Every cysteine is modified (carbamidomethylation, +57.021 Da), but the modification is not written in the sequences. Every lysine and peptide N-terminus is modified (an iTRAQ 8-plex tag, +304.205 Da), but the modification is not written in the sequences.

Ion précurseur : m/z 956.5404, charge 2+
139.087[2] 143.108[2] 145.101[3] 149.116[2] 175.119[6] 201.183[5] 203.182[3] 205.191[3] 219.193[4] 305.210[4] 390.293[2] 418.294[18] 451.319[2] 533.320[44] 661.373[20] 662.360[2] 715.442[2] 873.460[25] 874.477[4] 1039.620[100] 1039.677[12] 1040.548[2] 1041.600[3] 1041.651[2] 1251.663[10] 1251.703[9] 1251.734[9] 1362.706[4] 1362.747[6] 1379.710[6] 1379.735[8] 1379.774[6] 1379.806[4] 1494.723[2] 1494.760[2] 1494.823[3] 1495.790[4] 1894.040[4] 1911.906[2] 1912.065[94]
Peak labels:
m/z 175.119: y1
m/z 715.442: y7
m/z 1039.620: y11
m/z 1251.703: y13
m/z 1379.774: y14
m/z 418.294: b1
m/z 533.320: b2
m/z 661.373: b3
m/z 873.460: b5
m/z 1362.747: y14-17
m/z 1251.663: b10-17
m/z 1494.760: b13-17
m/z 390.293: a1
m/z 1912.065: p
m/z 305.210: tag ion
Proposed peptide: LDQPDPGAVATAAILR 90%
Molecular formula: C77[13C]7H142N23[15N]O26
Monoisotopic mass: 1911.0732 Da
Explained intensity: 78%
Backbone bonds with an ion: 6 of 15
From protein: Triokinase/FMN cyclase (TKFC, A0ABI8ABE6)
Stretches of unproven order: P4-D5, P6-V9, A10-L15

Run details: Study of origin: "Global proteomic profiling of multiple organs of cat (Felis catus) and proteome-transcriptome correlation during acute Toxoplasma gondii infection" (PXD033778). Taxon: Felis catus. Sample details: time: 7 days post-infection. Proteins were subjected to digestion with trypsin. The peptides were measured on TripleTOF 5600.